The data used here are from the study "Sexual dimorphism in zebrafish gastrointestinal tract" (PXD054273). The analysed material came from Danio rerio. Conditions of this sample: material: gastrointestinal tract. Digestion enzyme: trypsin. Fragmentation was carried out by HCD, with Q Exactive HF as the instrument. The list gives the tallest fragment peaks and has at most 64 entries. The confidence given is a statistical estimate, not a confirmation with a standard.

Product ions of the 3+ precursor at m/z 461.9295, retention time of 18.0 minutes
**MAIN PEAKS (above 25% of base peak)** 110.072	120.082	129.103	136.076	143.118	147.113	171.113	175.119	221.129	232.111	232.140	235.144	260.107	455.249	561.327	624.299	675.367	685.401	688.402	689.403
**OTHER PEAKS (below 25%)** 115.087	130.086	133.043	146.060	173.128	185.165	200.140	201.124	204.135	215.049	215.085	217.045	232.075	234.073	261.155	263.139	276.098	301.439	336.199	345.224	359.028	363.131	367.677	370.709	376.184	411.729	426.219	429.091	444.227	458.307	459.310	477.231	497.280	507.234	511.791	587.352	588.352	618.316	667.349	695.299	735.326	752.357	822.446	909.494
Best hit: YVVISHGLDKPR
Assignment confidence: 99%
Runners-up: none close
Elemental formula: C63H102N18O17; Error: -0.3 ppm; Backbone bonds with an ion: 6 of 11; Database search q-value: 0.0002; Measured neutral mass: 1382.767 Da; Order not fixed by the main ion series: Y1-V2, G7-P11
Explained peaks:
110.072	immonium H
136.076	immonium Y
175.119	y1
235.144	a2
263.139	b2
411.729	y7²⁺
455.249	y8²⁺
497.280	y4-H2O
511.791	y9²⁺
561.327	y10²⁺
685.401	y6
909.494	y8